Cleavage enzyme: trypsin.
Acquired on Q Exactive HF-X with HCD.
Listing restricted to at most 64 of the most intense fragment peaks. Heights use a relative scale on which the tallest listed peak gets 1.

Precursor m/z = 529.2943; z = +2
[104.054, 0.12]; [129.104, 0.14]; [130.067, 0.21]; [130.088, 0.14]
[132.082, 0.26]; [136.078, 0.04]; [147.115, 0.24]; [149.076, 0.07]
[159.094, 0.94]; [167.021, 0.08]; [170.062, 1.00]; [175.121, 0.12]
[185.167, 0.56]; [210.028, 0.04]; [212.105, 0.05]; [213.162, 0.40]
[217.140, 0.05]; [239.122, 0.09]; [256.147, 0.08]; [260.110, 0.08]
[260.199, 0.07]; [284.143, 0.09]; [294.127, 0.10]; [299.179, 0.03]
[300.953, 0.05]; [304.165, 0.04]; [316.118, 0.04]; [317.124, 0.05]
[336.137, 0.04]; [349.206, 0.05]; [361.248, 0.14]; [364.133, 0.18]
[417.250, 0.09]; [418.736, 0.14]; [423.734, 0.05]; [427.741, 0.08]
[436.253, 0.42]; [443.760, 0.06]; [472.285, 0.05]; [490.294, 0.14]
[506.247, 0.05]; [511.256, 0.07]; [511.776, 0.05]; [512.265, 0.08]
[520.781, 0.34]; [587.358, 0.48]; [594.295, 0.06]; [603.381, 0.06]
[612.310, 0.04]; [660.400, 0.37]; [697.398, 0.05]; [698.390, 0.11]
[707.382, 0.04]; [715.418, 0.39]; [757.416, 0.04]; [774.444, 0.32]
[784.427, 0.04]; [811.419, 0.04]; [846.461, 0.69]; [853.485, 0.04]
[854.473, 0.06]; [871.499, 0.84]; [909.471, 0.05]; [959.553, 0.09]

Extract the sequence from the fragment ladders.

The precursor sits at m/z 529.2943 with charge 2+, so the neutral mass is 1056.574 Da.

y ions read from the C-terminal end; the starting point is water plus a proton (19.018):
y1 147.115: +128.097 = K
y2 260.199: +113.084 = L/I
y3 361.248: +101.049 = T
y4 490.294: +129.046 = E
y5 603.381: +113.087 = L/I
y6 660.400: +57.019 = G
y7 774.444: +114.044 = N
y8 871.499: +97.055 = P
From the final y ion to the full peptide (MH+): 186.08 = W

matched_peptide = WPNGLETIK; calculated_mass = 1056.560 Da. Note that the steps do not separate L from I.

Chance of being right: 99%
Peak identities:
* 129.104 = y1-H2O
* 130.088 = y1-NH3
* 147.115 = y1
* 159.094 = W immonium
* 212.105 = internal PN
* 256.147 = a2
* 260.199 = y2
* 284.143 = b2
* 361.248 = y3
* 427.741 = y8-NH3++
* 436.253 = y8++
* 472.285 = y4-H2O
* 490.294 = y4
* 511.256 = internal PNGLE
* 520.781 = precursor-NH3++
* 603.381 = y5
* 612.310 = internal PNGLET
* 660.400 = y6
* 757.416 = y7-NH3
* 774.444 = y7
* 853.485 = y8-H2O
* 854.473 = y8-NH3
* 871.499 = y8
Probably co-isolated: VLMQGIIER [z=2] - y1 175.121, b2 213.162, y2 304.165, y3 417.250, y5 587.358, y6 715.418, y7 846.461